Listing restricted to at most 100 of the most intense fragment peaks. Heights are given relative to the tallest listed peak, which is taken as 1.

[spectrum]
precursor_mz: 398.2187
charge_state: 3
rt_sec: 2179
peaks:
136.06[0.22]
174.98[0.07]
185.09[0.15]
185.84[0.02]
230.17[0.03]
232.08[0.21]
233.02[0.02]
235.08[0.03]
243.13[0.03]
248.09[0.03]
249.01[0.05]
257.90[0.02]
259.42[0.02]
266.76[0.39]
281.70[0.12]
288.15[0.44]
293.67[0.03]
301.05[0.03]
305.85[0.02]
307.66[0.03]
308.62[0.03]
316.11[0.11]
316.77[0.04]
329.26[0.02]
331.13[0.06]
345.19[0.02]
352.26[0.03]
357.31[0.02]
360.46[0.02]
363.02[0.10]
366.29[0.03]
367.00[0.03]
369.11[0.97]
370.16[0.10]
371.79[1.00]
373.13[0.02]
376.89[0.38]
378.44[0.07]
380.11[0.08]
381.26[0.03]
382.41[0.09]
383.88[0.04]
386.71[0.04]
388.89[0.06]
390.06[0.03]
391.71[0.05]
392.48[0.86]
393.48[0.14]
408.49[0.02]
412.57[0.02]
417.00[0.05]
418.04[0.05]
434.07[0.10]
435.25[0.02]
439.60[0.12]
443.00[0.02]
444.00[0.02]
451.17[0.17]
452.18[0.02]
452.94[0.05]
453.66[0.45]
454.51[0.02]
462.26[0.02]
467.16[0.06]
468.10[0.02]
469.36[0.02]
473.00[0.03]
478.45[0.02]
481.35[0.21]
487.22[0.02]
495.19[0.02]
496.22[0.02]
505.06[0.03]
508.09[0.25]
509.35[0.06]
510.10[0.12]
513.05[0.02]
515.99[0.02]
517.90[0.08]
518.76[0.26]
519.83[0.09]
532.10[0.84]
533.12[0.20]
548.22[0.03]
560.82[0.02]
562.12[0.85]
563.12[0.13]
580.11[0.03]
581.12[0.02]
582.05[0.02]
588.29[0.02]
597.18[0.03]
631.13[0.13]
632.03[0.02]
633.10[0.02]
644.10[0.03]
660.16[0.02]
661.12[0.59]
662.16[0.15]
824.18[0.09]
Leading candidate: [TMT6plex]-FGQVYHGR
Reliability: 99%
Modified residues: a TMT 6/10/11-plex tag on the N-terminus; Chemical formula: C52[13C]4H82N15[15N]O13; Mass error: -0.8 ppm; Bonds covered: 7 of 7; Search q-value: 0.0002; Source protein: Kinase suppressor of Ras 2 (Ksr2, Q3UVC0); Protein positions: 678-685; Taxon: Mus musculus; Order not shown by the fragments: none
Labelled peaks:
mz,ion
369.11,y3
392.48,p-H2O(3+)
562.12,b3
532.10,y4
661.12,b4
266.76,y4(2+)
376.89,b1
136.06,imm(Y)
481.35,b6(2+)
232.08,y2
533.12,y4 isotope
185.09,y3(2+)
662.16,b4 isotope
631.13,y5
563.12,b3 isotope
510.10,b7(2+)
281.70,b3(2+)
316.11,y5(2+)
370.16,y3 isotope
434.07,b2
824.18,b5
380.11,y6(2+)
174.98,y1
435.25,b2 isotope
632.03,y5 isotope

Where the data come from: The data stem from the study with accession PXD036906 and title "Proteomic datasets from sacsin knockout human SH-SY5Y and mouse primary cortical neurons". The sample under study is from Mus musculus. The digestion used trypsin. Fragmented using CID. The fragment scans are low resolution (about ±0.5 m/z).